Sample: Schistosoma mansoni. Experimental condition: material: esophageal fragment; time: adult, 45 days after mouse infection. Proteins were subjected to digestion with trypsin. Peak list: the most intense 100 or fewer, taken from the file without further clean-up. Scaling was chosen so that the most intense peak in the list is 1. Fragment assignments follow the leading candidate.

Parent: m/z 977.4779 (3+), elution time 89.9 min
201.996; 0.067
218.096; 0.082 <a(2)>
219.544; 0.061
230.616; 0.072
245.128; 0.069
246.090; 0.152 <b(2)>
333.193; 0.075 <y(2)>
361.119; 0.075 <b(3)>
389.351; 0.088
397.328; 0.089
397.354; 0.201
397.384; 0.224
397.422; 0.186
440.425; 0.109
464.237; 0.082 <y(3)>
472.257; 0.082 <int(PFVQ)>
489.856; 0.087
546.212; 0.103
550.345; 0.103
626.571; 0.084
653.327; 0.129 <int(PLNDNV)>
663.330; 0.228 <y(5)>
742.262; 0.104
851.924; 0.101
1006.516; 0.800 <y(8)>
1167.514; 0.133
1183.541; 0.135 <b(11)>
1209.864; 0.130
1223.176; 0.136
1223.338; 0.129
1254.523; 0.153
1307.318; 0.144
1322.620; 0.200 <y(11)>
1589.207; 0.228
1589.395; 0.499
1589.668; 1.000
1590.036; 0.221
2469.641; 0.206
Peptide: NMDPLNDNVVALLQASNDPFVQAMWK
Reliability: strong
Modified residues: none | Elemental formula: C129H200N34O40S2 | Monoisotopic mass: 2929.4102 Da | Mass error: +0.6 ppm | Share of listed intensity explained: 30% | Bonds covered: 8 of 25 | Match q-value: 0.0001 | Neutral mass: 2929.412 Da | Residues whose order the peaks leave open: N1-M2, P4-A11, L12-A15, S16-D18, P19-V21, Q22-A23, W25-K26